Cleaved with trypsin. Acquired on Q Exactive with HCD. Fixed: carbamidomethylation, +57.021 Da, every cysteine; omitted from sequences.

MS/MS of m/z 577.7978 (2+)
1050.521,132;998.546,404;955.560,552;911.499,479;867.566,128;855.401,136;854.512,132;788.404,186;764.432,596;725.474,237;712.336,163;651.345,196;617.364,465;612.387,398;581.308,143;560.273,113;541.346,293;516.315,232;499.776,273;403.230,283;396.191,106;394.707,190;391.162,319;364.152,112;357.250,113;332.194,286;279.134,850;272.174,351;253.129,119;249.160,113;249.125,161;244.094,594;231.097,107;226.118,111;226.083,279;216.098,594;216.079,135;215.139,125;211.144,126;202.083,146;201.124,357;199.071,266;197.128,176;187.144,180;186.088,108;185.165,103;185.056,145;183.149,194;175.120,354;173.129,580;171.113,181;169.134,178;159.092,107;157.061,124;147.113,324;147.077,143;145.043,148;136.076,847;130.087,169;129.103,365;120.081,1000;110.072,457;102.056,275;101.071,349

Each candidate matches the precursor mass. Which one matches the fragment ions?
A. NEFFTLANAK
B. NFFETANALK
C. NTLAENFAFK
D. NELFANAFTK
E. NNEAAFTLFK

A fits best. Matched b and y fragment ions: 9 for A, 3 for B, 2 for C, 4 for D and 1 for E.

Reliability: 99%
Annotation:
120.081 Imm-F
764.432 y7
216.098 a2
244.094 b2
911.499 y8
617.364 y6
129.103 y1-H2O
201.124 y2-NH3
147.113 y1
391.162 b3
332.194 y3
403.230 y4
226.083 b2-H2O
102.056 Imm-E
516.315 y5
130.087 y1-NH3
396.191 int FFT
Likely co-fragmented peptide: TVTEIAGVIPR, 2+, precursor 578.34. Ions: y1 175.120, y2 272.174, y5 541.346, y6 612.387, y8 854.512, y9 955.560